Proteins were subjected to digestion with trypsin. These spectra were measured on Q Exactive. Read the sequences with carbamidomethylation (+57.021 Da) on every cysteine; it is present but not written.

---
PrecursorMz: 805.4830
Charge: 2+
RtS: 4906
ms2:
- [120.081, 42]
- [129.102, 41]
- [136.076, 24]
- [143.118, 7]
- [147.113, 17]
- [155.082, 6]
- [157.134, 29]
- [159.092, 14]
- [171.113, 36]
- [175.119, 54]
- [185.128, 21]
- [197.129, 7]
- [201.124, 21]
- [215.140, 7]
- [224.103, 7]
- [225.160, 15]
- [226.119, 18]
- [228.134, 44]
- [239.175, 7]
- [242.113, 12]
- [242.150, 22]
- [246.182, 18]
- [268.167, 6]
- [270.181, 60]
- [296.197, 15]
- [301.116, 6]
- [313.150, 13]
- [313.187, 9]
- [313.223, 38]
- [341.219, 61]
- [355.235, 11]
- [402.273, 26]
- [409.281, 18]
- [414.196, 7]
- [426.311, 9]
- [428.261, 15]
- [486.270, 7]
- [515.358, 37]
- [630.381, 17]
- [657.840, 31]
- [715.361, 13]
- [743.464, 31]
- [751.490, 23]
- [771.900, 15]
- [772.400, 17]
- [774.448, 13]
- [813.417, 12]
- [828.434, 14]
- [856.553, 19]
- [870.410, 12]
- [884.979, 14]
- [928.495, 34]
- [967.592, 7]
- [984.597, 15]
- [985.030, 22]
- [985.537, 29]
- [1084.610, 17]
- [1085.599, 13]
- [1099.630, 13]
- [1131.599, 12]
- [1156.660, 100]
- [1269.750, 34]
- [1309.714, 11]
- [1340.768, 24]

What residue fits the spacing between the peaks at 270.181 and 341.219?
Gap of 71.038 observed, consistent with residue mass 71.037 for alanine (A).

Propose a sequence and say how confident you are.
IGVAIGDQILDLGVVK - high

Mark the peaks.
ion	m/z
y1-H2O	129.10
a2	143.12
y1	147.11
b2	171.11
internal GVA	228.13
internal AIG	242.15
y2	246.18
b3	270.18
internal GDQ	301.12
a4	313.22
b4	341.22
internal QIL	355.24
y4	402.27
internal IGDQ	414.20
y5	515.36
y6	630.38
y7	743.46
y8	856.55
y9-NH3	967.59
y9	984.60
y10	1099.63
y11	1156.66
y12	1269.75
y13	1340.77

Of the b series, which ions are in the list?
b2, b3 and b4.